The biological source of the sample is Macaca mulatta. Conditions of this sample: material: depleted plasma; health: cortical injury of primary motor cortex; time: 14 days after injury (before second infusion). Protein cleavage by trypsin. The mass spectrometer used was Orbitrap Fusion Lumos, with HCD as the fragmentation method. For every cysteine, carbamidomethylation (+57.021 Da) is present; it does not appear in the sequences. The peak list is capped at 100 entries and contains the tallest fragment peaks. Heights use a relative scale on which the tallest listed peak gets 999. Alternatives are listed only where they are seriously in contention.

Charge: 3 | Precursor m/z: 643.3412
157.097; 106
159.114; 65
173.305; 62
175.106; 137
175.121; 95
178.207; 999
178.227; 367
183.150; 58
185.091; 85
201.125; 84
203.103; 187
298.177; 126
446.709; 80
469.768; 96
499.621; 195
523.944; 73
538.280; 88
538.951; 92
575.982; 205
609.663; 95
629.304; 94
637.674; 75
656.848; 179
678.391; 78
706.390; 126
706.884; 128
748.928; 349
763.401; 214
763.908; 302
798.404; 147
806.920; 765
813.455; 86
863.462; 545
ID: TTISNVKMDILSYMRR
ID confidence: highly likely
Competing matches: -
PTMs: none
Chemical formula: C82H142N24O25S2
Explained intensity: 50%
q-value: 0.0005
Protein: Glutathione peroxidase (GPX3, A0A1D5QUU6)
Position in protein: 201-216
Taxon: Macaca mulatta
Precursor neutral mass: 1927.002 Da
Residues the ladder does not order: N5-V6, K7-D9, I10-R15
Matched peaks: {"175.106": "a2", "175.121": "y1", "185.091": "b2-H2O", "201.125": "int(IS)", "203.103": "b2", "298.177": "b3-H2O", "469.768": "y7^2", "538.280": "y13^3", "609.663": "y15^3", "637.674": "precursor-NH3^3", "656.848": "y10^2", "763.401": "y12^2", "763.908": "y12^2+i", "798.404": "y13-NH3^2", "806.920": "y13^2", "863.462": "y14^2"}